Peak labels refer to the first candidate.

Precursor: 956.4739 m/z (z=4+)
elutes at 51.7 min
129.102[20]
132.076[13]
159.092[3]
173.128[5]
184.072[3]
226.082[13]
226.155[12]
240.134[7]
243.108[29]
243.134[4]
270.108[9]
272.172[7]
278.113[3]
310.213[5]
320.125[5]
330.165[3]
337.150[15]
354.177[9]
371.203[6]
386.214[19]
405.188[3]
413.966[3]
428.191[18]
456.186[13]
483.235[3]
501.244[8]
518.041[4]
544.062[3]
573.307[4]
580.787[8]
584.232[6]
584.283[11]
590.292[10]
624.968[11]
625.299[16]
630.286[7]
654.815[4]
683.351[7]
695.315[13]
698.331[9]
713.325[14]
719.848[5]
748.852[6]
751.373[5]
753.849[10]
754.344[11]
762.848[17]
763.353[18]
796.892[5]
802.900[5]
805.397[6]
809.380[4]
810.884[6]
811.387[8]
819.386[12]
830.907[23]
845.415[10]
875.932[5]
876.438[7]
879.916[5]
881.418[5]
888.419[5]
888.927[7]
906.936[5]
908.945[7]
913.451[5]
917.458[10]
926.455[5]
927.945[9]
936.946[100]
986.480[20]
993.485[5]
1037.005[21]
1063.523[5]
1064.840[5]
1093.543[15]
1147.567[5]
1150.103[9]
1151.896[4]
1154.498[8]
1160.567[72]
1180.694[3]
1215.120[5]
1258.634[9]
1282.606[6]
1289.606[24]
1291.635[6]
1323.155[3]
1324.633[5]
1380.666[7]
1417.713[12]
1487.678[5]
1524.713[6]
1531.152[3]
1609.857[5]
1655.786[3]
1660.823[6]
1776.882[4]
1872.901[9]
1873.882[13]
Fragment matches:
272.17 → y2 +PR
386.21 → y3 +N
501.24 → y4 +D
630.29 → y5 +E
845.42 → y7 +SK
1063.52 → y9 +AF
1160.57 → y10 +P
580.79 → y10++
1289.61 → y11 +E
1417.71 → y12 +K
1660.82 → y14 +GW
830.91 → y14++
888.42 → y15++ +D
1872.90 → y16 +P
936.95 → y16++
624.97 → y16+++
986.48 → y17++ +V
1037.01 → y18++ +T
1093.54 → y19++ +L
1150.10 → y20++ +L
243.11 → b2 +NQ
371.20 → b3 +K
590.29 → b10++
654.82 → b11++ +E
698.33 → b12++ +S
1524.71 → b13 +E
762.85 → b13++
819.39 → b14++ +L
875.93 → b15++ +L
584.28 → b15+++
926.46 → b16++ +T
683.35 → b18+++ +VP
1380.67 → b24++
993.49 → b26+++ +AF
483.24 → y4-H2O
879.92 → y15-NH3++
927.95 → y16-H2O++
226.08 → b2-NH3
354.18 → b3-NH3
753.85 → b13-H2O++
754.34 → b13-NH3++
810.88 → b14-NH3++
917.46 → b16-H2O++
1258.63 → b22-H2O++
1323.16 → b23-H2O++
226.16 → int KP
243.13 → int EL
270.11 → int PDG
330.17 → int SEL
456.19 → int PDGW
584.23 → int PENQD
713.33 → int PDGWKE
159.09 → imm(W)
625.30 → y16+++ M+1
763.35 → b13++ M+1
811.39 → b14-NH3++ M+1
876.44 → b15++ M+1
888.93 → y15++ M+1
Assignment: NQKPKPENQDESELLTVPDGWKEPAFSKEDNPR
Conf.: very high, 99%
Modified residues: none
Formula: C166H256N46O58
Theoretical neutral mass: 3821.8497 Da
Protein: KRR1 small subunit processome component homolog (KRR1, Q13601)
Neutral mass: 3821.866 Da

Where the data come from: The sample analysed here came from Homo sapiens. Protease used: trypsin. Fragmentation mode: HCD.